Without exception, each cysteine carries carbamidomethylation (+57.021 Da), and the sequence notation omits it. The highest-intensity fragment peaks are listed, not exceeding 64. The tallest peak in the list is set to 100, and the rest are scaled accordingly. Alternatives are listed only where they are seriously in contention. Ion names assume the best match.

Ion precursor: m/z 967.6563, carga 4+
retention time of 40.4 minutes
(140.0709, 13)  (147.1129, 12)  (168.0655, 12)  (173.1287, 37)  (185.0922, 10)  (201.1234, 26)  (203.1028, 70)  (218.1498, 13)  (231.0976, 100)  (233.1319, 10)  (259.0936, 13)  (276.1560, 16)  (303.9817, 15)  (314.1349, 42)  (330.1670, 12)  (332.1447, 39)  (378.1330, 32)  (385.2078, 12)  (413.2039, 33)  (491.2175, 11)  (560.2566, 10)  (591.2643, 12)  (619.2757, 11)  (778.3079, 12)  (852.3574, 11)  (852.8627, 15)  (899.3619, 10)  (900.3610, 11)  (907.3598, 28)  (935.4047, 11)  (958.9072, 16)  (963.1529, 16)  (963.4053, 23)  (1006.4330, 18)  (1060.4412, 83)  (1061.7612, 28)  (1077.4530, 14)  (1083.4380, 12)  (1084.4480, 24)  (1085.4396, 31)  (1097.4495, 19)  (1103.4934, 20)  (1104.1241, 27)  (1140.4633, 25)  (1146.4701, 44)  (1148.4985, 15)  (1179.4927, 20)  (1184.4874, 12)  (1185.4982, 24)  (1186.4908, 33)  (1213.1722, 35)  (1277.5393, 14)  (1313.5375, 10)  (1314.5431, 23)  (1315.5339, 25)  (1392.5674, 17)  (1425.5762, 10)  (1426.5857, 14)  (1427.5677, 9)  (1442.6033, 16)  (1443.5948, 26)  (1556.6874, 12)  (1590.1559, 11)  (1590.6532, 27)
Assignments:
y1 +K 147.1129
y2 +E 276.1560
y6 778.3079
y7 +E 907.3598
y9 +AV 1077.4530
y10 +A 1148.4985
y11 +E 1277.5393
y12 +D 1392.5674
y28^2 1590.1559
y28^3 1060.4412
y30^3 +EE 1146.4701
y31^3 +V 1179.4927
y32^3 +T 1213.1722
b2 +TE 231.0976
b3 +T 332.1447
b5 +VE 560.2566
b3-H2O 314.1349
b4-H2O 413.2039
b13-H2O 1426.5857
b17-H2O^2 935.4047
a2 203.1028
precursor-H2O^4 963.1529
precursor-NH3^4 963.4053
int. TV-CO 173.1287
int. TV 201.1234
int. EE 259.0936
int. ETV 330.1670
y28^2+i 1590.6532
Best match: TETVEEPAEEEEAAKEDKEESDDEAAVEEEEDEK, very likely
Modifications: none; Formula: C155H239N37O78; Theoretical neutral mass: 3866.5873 Da; Intensity explained: 56%; Cleavages seen: 13 of 33; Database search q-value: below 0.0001; From protein: Endoplasmin (HSP90B1, Q95M18); Protein's organism: Bos taurus; Precursor neutral mass: 3866.596 Da
Likely also present: TEM(+15.99)IQETGQCFDEEAK (2+, m/z 966.40): y2 218.1498, b3 378.1330, b4 491.2175, y5 591.2643, b5 619.2757, y9 1083.4380, y10 1184.4874, y11 1313.5375

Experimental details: Species sampled: Bos taurus. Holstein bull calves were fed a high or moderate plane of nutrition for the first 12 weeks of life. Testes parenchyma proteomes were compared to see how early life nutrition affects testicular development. Protein digestion was performed with trypsin. Fragmentation by HCD; spectra measured on Q Exactive.